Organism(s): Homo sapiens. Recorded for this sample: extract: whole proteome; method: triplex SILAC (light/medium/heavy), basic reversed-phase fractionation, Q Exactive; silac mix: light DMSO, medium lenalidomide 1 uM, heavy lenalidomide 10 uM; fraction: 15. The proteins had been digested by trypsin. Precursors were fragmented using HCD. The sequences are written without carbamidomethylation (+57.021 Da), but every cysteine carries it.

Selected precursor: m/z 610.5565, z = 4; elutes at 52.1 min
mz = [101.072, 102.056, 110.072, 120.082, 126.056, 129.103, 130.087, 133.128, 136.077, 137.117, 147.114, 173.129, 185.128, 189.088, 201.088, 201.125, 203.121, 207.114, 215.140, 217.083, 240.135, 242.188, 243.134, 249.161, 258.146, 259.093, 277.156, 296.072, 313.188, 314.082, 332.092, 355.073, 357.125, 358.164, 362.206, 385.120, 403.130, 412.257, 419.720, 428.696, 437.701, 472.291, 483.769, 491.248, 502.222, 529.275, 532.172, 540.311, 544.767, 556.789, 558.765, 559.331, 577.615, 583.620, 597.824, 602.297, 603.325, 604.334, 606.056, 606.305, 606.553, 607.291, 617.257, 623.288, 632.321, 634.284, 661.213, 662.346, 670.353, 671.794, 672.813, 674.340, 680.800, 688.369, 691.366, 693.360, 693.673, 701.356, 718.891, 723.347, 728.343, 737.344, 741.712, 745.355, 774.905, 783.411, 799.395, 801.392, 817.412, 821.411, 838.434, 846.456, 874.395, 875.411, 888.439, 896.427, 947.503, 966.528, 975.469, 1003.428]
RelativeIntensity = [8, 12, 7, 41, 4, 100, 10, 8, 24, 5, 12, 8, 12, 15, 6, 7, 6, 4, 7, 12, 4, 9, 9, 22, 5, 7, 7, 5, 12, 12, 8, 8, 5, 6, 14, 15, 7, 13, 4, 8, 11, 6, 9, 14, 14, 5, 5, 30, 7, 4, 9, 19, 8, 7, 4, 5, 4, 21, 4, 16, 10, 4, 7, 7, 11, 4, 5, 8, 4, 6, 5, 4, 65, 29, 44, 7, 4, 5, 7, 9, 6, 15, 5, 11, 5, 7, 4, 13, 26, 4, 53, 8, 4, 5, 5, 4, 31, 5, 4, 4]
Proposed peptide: SEERDKEELEDLKFSLESQK (very strong)
Modifications: none | Formula: C103H167N27O41 | Monoisotopic mass: 2438.1813 Da | Share of listed intensity explained: 62% | Backbone bonds with an ion: 15 of 19 | Source protein: A-kinase anchor protein 9 (AKAP9, Q99996) | Position in protein: 3234-3253 | Organism: Homo sapiens | Neutral mass: 2438.197 Da
Identified fragments: 147.11 [y1], 362.21 [y3], 491.25 [y4], 604.33 [y5], 691.37 [y6], 838.43 [y7], 419.72 [y7^2+], 966.53 [y8], 483.77 [y8^2+], 540.31 [y9^2+], 597.82 [y10^2+], 662.35 [y11^2+], 718.89 [y12^2+], 783.41 [y13^2+], 741.71 [y18^3+], 217.08 [b2], 617.26 [b5], 745.36 [b6], 874.40 [b7], 437.70 [b7^2+], 558.77 [b9^2+], 623.29 [b10^2+], 680.80 [b11^2+], 737.34 [b12^2+], 801.39 [b13^2+], 583.62 [b14^3+], 129.10 [y1-18], 130.09 [y1-17], 258.15 [y2-17], 674.34 [y6-17], 821.41 [y7-17], 774.91 [y13-17^2+], 428.70 [b7-18^2+], 671.79 [b11-18^2+], 728.34 [b12-18^2+], 189.09 [a2], 606.06 [precursor-18^4+], 606.31 [precursor-17^4+], 173.13 [internal SL-28], 201.13 [internal SL], 215.14 [internal EL-28], 242.19 [internal LK], 243.13 [internal EL], 259.09 [internal EE], 358.16 [internal LED], 529.28 [internal ERDK], 101.07 [immonium Q], 102.06 [immonium E], 120.08 [immonium F], 606.55 [precursor-17^4+ M+1]